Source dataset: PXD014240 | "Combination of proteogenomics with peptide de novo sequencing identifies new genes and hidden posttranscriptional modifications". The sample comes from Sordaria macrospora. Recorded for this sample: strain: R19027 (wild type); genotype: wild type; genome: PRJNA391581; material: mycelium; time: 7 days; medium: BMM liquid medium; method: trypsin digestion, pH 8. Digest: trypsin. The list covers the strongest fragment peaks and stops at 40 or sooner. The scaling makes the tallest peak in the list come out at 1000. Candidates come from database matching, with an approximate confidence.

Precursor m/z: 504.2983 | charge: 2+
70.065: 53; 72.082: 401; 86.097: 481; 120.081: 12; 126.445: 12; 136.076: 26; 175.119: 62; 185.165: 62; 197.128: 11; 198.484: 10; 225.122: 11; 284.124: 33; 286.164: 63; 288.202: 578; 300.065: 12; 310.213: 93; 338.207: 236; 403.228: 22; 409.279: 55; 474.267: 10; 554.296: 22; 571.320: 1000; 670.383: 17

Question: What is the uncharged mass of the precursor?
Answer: 1006.582 Da, where the mass equals 2 times (m/z − 1.00728).

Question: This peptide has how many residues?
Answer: 9 residues in total.

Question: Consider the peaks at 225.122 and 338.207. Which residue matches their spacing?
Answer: The residue mass of leucine or isoleucine (L/I) is 113.084, which matches the gap of 113.085.

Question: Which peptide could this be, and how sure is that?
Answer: [Gln->pyro-Glu]-QLLVPADIR
Confidence: high

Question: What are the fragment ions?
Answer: immonium P (70.065); immonium V (72.082); immonium L/I (86.097); y1 (175.119); a2 (197.128); b2 (225.122); internal PAD (284.124); y5++ (286.164); y2 (288.202); a3 (310.213); b3 (338.207); y3 (403.228); y4 (474.267); y5-NH3 (554.296); y5 (571.320); y6 (670.383)

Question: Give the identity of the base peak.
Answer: The signal at m/z 571.320 corresponds to y5, namely the last 5 residues (PADIR), charge 1+.

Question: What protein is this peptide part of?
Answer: Ribosome biogenesis protein YTM1 (YTM1, A0A8S9A3C4), residues 30 to 38.

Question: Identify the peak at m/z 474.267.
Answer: The annotation at m/z 474.267 is y4, which stands for the last 4 residues (ADIR), charge 1+.

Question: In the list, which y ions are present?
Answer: y1, y2, y3, y4, y5 and y6.